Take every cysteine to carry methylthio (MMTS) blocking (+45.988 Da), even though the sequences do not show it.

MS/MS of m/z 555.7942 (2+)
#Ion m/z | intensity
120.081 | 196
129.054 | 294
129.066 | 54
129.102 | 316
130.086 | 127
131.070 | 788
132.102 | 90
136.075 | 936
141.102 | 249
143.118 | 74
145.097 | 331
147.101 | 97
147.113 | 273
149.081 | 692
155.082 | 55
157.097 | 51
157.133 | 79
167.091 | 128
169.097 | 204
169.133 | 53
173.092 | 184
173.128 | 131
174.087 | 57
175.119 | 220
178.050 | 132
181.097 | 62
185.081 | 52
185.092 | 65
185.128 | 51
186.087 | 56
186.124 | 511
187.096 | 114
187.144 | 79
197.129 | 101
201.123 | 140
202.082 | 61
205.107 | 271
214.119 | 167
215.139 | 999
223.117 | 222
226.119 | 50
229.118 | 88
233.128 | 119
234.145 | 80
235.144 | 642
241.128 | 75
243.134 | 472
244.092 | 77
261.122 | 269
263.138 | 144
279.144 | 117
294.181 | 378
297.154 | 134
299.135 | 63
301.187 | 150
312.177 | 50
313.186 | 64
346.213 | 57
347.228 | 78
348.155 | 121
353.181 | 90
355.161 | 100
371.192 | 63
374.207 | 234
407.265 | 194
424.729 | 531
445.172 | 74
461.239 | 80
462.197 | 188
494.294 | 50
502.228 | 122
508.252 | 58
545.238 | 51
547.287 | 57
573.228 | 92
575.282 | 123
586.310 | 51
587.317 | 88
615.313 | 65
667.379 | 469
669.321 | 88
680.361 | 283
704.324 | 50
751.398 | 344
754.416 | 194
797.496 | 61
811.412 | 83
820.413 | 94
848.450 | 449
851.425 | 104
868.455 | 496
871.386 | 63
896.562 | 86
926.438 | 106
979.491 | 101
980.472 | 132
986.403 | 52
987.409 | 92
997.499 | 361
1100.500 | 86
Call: IENSPYIFK
Confidence: almost certain, 99%
Modified residues: none
Share of listed intensity explained: 36%
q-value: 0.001
Precursor neutral mass: 1109.574 Da
Annotation:
* 120.081 = F immonium
* 129.102 = y1-H2O
* 130.086 = y1-NH3
* 136.075 = Y immonium
* 147.113 = y1
* 215.139 = a2
* 243.134 = b2
* 294.181 = y2
* 299.135 = NSP internal
* 348.155 = SPY internal
* 374.207 = PYI internal
* 407.265 = y3
* 461.239 = SPYI internal
* 462.197 = NSPY internal
* 547.287 = p-NH3 2+
* 667.379 = y5
* 704.324 = b6
* 754.416 = y6
* 851.425 = y7-NH3
* 868.455 = y7
* 979.491 = y8-H2O
* 980.472 = y8-NH3
* 997.499 = y8

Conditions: Taxon: Marchantia polymorpha. The proteins were cleaved with trypsin. Setup: Orbitrap Exploris 480, HCD.